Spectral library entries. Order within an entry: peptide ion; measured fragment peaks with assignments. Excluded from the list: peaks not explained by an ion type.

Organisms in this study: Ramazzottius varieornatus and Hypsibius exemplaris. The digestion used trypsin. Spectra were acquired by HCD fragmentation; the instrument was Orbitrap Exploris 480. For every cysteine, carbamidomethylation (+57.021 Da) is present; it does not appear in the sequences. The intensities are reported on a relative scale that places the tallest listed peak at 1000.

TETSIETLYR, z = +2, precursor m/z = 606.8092
136.076 366 "Y immonium"
175.119 99 "y1"
189.087 66 "internal-TS"
203.103 792 "a2"
213.085 62 "b2-H2O"
231.098 615 "b2"
338.180 59 "y2"
552.319 247 "y4"
681.361 525 "y5"
794.434 323 "y6"
881.476 536 "y7"
982.523 1000 "y8"
Conf.: high